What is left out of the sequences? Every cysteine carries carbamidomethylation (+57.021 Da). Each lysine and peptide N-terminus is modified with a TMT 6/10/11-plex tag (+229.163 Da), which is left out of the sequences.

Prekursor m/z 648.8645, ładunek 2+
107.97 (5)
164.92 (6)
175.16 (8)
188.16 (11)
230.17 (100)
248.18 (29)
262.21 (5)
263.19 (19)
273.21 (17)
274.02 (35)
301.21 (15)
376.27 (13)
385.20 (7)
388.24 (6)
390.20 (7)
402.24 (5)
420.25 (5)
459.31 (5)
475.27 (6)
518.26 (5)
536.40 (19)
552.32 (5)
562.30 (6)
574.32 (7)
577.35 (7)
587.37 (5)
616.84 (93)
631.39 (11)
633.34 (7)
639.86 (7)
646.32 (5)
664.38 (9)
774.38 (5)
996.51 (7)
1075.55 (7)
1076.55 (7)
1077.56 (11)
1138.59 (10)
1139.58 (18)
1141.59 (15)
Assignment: ASSSASGGSK
Confidence: very likely, 90%
PTMs: only the fixed ones
Calculated monoisotopic mass: 1295.7087 Da
Matched intensity: 35%
Bonds covered: 7 of 9
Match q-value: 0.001
Taxon: Mus musculus
Termini: one end was not made by the enzyme
Order taken from the database: G7-S9
Peak annotations:
tag ion	230.17
a1	273.21
b1	301.21
y1	376.27
b2	388.24
b3	475.27
b4	562.30
y4	577.35
b5	633.34
parent-H2O++	639.86
y5	664.38
y9	996.51

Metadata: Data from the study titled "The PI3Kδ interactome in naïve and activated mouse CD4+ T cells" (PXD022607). The sample under study is from Mus musculus. Conditions of this sample: material: CD4+ T cell blasts; extract: streptavidin affinity purification; mixed: p110δ-AviTag vs control pull-down, unstimulated vs TCR-stimulated. Proteolysis was carried out with trypsin. MS/MS on Q Exactive Plus, fragmentation by HCD.